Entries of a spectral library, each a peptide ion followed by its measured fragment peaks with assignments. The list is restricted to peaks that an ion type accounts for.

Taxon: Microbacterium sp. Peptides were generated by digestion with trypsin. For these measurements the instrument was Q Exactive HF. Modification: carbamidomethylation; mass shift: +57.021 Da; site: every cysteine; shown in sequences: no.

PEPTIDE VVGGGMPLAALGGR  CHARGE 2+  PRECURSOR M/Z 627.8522
754.455;100.0 y8,171.149;97.1 a2,1056.561;96.3 y12,199.144;27.1 b2,157.133;11.3 internal LA-CO
544.319;9.1 y6,999.538;8.5 y11,289.161;7.7 y3,271.140;7.4 internal VGGG,303.110;7.2 internal GGGM
104.053;6.8 immonium M,473.283;6.7 y5,942.517;6.1 y10,175.119;5.9 y1,211.144;5.9 internal PL
885.494;5.8 y9,172.072;5.1 internal GGG,402.246;5.1 y4,183.149;5.1 internal PL-CO,256.164;4.0 b3
353.217;3.9 internal PLAA,657.403;3.7 y7,342.213;3.3 a5,1155.626;3.3 y13,185.128;3.1 internal LA
282.180;2.9 internal PLA,370.209;2.8 b5,501.248;2.6 b6,228.133;1.5 internal LGG,242.149;1.3 internal ALG
737.424;1.3 y8-NH3,214.118;1.2 internal VGG,466.298;1.1 internal PLAAL
Match confidence: firm, 99%